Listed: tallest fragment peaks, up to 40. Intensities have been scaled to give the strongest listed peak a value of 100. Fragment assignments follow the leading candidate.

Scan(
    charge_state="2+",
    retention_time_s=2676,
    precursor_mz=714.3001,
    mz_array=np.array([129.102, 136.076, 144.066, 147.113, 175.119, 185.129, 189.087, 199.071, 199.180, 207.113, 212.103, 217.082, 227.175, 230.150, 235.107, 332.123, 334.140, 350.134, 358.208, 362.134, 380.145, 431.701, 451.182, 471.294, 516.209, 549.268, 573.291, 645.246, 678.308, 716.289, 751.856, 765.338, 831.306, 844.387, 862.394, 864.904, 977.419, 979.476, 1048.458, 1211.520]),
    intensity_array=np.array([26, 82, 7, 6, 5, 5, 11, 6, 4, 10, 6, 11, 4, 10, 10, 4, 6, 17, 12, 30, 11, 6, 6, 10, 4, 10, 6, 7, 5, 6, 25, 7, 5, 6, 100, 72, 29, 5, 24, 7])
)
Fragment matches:
129.102	y1-18
136.076	imm. Y
147.113	y1
189.087	a2
199.071	b2-18
207.113	internal-YA-28
217.082	b2
235.107	internal-YA
332.123	internal-EW[Oxidation]
350.134	internal-YAD
362.134	b3-18
380.145	b3
431.701	y7^2+
451.182	b4
516.209	internal-PSEW[Oxidation]
549.268	y4
645.246	b6-18
678.308	y5
716.289	internal-PSEW[Oxidation]EA
765.338	y6
844.387	y7-18
862.394	y7
977.419	y8
1048.458	y9
1211.520	y10
ID: DTYADPSEW[Oxidation]EAK - 0.70
Measured neutral mass: 1426.586 Da

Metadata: Biological source: Segatella baroniae B14. Protease used: trypsin. Recorded with HCD fragmentation (instrument: Q Exactive HF).